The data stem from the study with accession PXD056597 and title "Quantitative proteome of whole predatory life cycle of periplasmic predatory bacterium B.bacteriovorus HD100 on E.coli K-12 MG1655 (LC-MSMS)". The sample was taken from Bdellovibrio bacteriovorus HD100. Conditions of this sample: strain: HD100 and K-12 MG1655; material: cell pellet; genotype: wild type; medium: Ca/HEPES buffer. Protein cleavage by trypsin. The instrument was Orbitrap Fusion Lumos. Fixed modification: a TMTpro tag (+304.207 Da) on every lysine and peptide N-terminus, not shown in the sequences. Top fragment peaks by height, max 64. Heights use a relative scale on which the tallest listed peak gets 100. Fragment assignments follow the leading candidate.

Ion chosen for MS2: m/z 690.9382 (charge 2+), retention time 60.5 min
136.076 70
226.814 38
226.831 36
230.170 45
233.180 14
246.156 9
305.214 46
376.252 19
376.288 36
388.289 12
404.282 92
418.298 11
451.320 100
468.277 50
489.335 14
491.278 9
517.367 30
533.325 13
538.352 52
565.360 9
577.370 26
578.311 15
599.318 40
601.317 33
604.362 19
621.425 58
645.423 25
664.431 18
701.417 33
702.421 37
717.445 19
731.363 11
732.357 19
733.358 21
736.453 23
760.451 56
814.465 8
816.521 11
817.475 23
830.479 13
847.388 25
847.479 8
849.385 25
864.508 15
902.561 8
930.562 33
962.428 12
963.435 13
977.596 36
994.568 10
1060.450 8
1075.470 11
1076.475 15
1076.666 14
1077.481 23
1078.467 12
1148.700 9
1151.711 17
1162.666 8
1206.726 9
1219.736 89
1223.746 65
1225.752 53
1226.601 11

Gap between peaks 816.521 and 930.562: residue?
Observed 114.041, residue mass 114.043, matched to asparagine (N).

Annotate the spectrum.
y1 451.32; y2 565.36; y3 664.43; y6 977.60; b1 404.28; b2 533.33; b3 604.36; b4 717.45; b5 816.52; b6 930.56; a1 376.29; a6 902.56; tag ion 305.21

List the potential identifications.
VEAIVNK (confidence 0.95)

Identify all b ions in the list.
b1, b2, b3, b4, b5 and b6.

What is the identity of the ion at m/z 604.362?
The signal at m/z 604.362 is annotated b3: the first 3 residues (VEA), charge 1+.